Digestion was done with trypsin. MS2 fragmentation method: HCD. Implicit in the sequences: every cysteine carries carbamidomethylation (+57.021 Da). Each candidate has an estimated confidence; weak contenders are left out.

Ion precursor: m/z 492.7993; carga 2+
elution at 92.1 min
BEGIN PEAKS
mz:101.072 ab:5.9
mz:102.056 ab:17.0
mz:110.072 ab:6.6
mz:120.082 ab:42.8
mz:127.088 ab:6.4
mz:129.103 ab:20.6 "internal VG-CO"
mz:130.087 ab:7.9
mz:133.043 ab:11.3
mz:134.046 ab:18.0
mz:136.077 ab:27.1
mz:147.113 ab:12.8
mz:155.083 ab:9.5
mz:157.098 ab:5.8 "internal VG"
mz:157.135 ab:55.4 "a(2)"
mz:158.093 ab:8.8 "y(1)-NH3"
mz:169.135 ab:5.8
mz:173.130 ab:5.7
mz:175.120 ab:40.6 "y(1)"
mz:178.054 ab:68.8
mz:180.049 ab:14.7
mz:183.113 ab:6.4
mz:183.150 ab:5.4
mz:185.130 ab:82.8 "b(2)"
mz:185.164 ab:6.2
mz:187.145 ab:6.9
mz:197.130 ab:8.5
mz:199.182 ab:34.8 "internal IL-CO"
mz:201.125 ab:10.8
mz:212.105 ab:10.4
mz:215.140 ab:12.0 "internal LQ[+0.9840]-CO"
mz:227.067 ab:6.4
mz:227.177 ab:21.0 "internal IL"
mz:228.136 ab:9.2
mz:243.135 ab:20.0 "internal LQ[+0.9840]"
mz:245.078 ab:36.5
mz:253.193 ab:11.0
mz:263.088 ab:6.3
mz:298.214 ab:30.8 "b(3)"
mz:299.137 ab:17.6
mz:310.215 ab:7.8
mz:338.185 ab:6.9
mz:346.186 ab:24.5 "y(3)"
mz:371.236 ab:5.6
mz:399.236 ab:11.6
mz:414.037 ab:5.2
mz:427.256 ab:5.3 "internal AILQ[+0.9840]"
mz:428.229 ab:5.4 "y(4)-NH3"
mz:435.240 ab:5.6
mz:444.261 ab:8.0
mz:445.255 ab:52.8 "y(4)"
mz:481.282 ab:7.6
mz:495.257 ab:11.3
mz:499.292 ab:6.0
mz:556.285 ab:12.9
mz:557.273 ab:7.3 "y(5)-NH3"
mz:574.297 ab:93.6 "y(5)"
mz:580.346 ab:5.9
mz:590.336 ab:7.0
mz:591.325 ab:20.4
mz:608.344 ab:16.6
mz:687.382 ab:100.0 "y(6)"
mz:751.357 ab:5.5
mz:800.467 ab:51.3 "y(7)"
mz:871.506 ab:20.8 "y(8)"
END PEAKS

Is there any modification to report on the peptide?
Affirmative: deamidation on Q5.

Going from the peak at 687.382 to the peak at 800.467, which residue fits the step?
Spacing 113.085 -> leucine or isoleucine (L/I), residue mass 113.084.

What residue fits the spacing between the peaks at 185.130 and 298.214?
Spacing 113.084 -> leucine or isoleucine (L/I), residue mass 113.084.

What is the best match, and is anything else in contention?
LAILQ[+0.9840]VGNR
Conf.: 0.99